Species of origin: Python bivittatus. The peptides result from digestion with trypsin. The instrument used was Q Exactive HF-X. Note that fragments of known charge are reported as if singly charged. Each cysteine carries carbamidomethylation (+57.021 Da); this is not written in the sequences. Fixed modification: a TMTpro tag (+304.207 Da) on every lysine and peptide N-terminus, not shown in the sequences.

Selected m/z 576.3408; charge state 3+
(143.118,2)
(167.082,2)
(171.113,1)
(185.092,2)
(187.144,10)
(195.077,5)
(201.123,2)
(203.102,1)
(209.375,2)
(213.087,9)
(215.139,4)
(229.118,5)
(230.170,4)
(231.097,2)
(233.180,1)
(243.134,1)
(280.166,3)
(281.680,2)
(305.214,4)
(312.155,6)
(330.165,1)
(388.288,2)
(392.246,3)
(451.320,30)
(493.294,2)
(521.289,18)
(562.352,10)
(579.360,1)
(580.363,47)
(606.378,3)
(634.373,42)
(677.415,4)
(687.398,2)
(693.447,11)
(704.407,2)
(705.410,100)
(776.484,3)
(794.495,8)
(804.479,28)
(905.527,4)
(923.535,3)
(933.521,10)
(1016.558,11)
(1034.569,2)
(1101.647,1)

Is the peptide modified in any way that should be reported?
No modifications to list.

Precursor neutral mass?
Neutral mass = 3 × (m/z − 1.00728) = 1726.001 Da.

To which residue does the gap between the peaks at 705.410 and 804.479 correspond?
Gap: 99.069 | Match: valine (V) | Residue mass: 99.068

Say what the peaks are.
y1 451.32
y2 580.36
y3 693.45
y4 794.50
y5 923.54
b1 392.25
b2 521.29
b3 634.37
b4 705.41
b5 804.48
b6 933.52
b7 1034.57
y2-H2O 562.35
y2-H2O++ 281.68
y4-H2O 776.48
y5-H2O 905.53
b4-H2O 687.40
b7-H2O 1016.56
a2 493.29
a3 606.38
a4 677.42
internal AV-CO 143.12
internal AV 171.11
internal TL-CO 187.14
internal VE-CO 201.12
internal ET-CO 203.10
internal ET-H2O 213.09
internal TL 215.14
internal VE 229.12
internal ET 231.10
internal EL 243.13
internal VET-H2O 312.16
internal VET 330.17
tag ion 305.21

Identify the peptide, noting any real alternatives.
SELAVETLEK
Est. probability: 0.99

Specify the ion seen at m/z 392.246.
The ion observed at m/z 392.246 is b1. It represents the first residue (S), charge 1+.

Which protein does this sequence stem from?
Myomesin-1-like (LOC103061972, A0A9F2QWU4), residues 1244 to 1253.

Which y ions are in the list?
y1, y2, y3, y4 and y5.

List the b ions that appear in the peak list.
b1, b2, b3, b4, b5, b6 and b7.